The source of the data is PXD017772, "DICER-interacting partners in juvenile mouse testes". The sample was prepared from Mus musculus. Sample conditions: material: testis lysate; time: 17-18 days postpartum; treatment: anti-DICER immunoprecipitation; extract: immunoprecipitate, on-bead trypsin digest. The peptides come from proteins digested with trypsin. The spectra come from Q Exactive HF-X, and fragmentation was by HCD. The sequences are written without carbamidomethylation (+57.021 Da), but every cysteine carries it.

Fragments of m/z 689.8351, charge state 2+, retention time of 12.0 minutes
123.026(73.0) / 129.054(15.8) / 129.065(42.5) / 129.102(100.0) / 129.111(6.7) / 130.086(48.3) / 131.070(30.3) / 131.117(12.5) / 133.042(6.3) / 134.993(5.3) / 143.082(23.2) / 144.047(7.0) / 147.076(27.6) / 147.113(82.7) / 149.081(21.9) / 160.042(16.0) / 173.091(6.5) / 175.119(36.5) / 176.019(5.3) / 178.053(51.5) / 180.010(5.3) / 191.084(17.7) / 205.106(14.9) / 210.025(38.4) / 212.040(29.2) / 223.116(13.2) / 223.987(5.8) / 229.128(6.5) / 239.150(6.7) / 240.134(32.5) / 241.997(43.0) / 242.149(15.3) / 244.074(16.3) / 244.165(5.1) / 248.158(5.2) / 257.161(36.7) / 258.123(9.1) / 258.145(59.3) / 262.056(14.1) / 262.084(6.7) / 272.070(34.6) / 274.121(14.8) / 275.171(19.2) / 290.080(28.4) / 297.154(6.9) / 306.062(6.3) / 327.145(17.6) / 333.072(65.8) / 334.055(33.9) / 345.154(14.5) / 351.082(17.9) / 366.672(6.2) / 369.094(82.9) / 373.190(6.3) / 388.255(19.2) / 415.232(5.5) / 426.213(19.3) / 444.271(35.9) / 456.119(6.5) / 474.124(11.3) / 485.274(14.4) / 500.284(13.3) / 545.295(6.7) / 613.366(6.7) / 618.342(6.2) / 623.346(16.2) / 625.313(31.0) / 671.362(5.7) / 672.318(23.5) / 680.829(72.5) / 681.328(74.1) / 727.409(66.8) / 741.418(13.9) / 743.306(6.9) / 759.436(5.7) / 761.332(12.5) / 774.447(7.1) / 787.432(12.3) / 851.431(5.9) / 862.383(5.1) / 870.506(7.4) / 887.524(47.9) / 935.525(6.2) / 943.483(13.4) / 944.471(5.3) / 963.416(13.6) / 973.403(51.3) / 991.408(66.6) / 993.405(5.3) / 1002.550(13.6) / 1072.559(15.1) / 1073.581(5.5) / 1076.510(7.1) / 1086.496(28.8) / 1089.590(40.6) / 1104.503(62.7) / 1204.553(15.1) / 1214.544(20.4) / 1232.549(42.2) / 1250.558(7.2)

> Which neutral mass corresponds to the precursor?
Multiplying (m/z − 1.00728) by 2 gives a neutral mass of 1377.656 Da.

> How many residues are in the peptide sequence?
Residue count: 11.

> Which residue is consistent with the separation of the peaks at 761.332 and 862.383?
A difference of 101.051 is observed; it matches threonine (T), residue mass 101.048.

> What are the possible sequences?
ECSDLRTELQK, 0.99

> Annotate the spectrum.
y1+ = 147.113, y2+ = 275.171, y3+ = 388.255, y5+ = 618.342, y6+ = 774.447, y7+ = 887.524, y7++ = 444.271, y8+ = 1002.550, y9+ = 1089.590, y9++ = 545.295, y10++ = 625.313, b2+ = 290.080, b6+ = 761.332, b7+ = 862.383, b8+ = 991.408, b9+ = 1104.503, b10+ = 1232.549, y1-H2O+ = 129.102, y1-NH3+ = 130.086, y2-H2O+ = 257.161, y2-NH3+ = 258.145, y7-NH3+ = 870.506, y9-NH3+ = 1072.559, b2-H2O+ = 272.070, b4-H2O+ = 474.124, b6-H2O+ = 743.306, b8-H2O+ = 973.403, b9-H2O+ = 1086.496, b10-H2O+ = 1214.544, a2+ = 262.084, a8+ = 963.416, a10+ = 1204.553, precursor-H2O++ = 680.829, precursor-NH3++ = 681.328, internal LQ = 242.149, internal LRTE = 500.284, C(cam) immonium = 133.042

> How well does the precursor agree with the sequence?
Theoretical m/z 689.8352; mass error -0.1 ppm.

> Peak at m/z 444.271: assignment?
m/z 444.271 corresponds to y7++, i.e. the last 7 residues (LRTELQK), charge 2+.

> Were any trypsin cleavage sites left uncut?
1 altogether: after R6.

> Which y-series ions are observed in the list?
y1, y2, y3, y5, y6, y7, y8, y9 and y10.